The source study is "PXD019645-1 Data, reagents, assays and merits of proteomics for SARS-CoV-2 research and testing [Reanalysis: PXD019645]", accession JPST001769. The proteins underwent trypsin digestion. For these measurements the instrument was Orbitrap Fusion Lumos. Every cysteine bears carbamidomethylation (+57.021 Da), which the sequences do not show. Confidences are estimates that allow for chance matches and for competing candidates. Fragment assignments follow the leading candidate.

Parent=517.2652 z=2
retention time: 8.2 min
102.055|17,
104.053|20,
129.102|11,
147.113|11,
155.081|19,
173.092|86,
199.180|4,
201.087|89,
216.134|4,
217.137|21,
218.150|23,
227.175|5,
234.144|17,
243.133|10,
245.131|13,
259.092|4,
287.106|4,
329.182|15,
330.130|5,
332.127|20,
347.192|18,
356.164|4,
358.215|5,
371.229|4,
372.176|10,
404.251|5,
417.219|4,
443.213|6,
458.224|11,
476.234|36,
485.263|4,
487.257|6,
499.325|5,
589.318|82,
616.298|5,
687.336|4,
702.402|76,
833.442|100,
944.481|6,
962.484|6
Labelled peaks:
147.113 → y1 +K
218.150 → y2 +A
347.192 → y3 +E
476.234 → y4 +E
589.318 → y5 +L
702.402 → y6 +L
833.442 → y7 +M
962.484 → y8 +E
201.087 → b2 +AE
332.127 → b3 +M
687.336 → b6 +LLE
129.102 → y1-H2O
329.182 → y3-H2O
458.224 → y4-H2O
944.481 → y8-H2O
173.092 → a2
199.180 → int. LL-CO
217.137 → int. ML-CO
227.175 → int. LL
243.133 → int. LE
245.131 → int. ML
259.092 → int. EE
330.130 → int. EEA
358.215 → int. MLL
372.176 → int. LEE
443.213 → int. LEEA
485.263 → int. LLEE
487.257 → int. EMLL
102.055 → immonium E
104.053 → immonium M
Putative peptide: AEMLLEEAK
Confidence in the match: 99%
Theoretical neutral mass: 1032.5161 Da | Mass error: -0.3 ppm | Backbone bonds with an ion: 8 of 8 | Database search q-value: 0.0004 | Precursor neutral mass: 1032.516 Da